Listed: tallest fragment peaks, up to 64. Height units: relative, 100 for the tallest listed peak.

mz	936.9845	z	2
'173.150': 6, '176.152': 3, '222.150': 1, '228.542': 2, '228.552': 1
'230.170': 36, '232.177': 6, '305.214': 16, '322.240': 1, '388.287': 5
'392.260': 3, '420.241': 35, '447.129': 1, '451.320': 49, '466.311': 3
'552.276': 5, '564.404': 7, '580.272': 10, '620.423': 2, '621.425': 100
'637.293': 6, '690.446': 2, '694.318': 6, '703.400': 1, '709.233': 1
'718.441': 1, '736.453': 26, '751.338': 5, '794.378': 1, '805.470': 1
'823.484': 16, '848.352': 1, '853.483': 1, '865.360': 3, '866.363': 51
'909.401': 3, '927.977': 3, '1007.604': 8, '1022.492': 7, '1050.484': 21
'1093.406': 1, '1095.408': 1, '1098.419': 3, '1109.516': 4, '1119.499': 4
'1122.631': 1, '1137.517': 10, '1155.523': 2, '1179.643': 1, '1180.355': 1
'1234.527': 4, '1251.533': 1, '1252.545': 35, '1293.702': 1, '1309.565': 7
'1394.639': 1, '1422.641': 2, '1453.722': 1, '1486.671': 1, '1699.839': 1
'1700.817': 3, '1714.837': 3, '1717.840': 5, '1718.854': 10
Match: (tmtpro)-DC(cam)GGGDALSN(deam)GIK(tmtpro) 0.99
Monoisotopic mass: 1871.9544 Da; Explained intensity: 79%; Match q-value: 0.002; Source protein: Oxysterol-binding protein-related protein 1 (OSBPL1A, Q9BXW6); Measured neutral mass: 1871.954 Da; Residues whose order the peaks leave open: A7-L8
Ion assignments: y1 at 451.320, y2 at 564.404, y3 at 621.425, y4 at 736.453, y5 at 823.484, y7 at 1007.604, y8 at 1122.631, y9 at 1179.643, y11 at 1293.702, y12 at 1453.722, b1 at 420.241, b2 at 580.272, b3 at 637.293, b4 at 694.318, b5 at 751.338, b6 at 866.363, b8 at 1050.484, b9 at 1137.517, b10 at 1252.545, b11 at 1309.565, b12 at 1422.641, y4-H2O at 718.441, y5-H2O at 805.470, b6-H2O at 848.352, b9-H2O at 1119.499, b10-H2O at 1234.527, a2 at 552.276, a8 at 1022.492, a9 at 1109.516, parent-H2O++ at 927.977, tag ion at 305.214

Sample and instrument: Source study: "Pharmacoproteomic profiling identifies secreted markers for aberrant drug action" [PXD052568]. Source species: Homo sapiens. Experimental condition: strain: HepaRG. Proteins were cut into peptides with trypsin.